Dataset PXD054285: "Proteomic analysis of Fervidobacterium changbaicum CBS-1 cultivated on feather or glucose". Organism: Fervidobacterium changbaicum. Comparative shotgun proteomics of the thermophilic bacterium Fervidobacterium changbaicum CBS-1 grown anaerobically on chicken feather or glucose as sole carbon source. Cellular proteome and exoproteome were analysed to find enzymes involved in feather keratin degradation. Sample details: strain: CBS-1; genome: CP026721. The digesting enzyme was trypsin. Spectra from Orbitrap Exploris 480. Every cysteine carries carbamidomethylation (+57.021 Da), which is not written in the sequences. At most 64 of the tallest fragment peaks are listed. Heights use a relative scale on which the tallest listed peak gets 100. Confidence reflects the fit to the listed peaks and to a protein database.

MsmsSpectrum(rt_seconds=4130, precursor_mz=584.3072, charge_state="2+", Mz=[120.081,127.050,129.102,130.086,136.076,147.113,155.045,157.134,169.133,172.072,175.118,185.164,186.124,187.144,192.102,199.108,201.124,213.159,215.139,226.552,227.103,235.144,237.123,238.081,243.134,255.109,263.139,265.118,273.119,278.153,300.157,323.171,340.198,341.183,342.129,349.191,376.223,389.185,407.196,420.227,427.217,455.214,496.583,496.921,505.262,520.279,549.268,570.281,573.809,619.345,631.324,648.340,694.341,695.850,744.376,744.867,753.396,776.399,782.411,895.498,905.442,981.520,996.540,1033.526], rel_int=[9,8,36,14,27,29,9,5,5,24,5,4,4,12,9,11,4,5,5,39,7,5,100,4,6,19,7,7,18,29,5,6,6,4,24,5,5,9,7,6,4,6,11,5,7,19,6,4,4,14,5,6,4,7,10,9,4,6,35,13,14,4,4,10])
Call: GNTLYVLEMK
Certainty: 99%
Alternatives: none close
Monoisotopic mass: 1166.6005 Da
Mass error: -0.6 ppm
Intensity explained: 44%
Backbone bonds with an ion: 8 of 9
Protein: Bifunctional UDP-sugar hydrolase/5'-nucleotidase (CBS1_01430, A0ABX5QQ00)
Location: 389-398
Protein's organism: Fervidobacterium changbaicum
Observed mass: 1166.600 Da
Peaks accounted for: 129.10: y1-H2O; 130.09: y1-NH3; 136.08: imm(Y); 147.11: y1; 155.05: b2-NH3; 172.07: b2; 255.11: b3-H2O; 273.12: b3; 278.15: y2; 376.22: int(LYV); 389.19: y3-H2O; 407.20: y3; 505.26: int(YVLE); 520.28: y4; 549.27: b5; 619.35: y5; 648.34: b6; 782.41: y6; 895.50: y7; 996.54: y8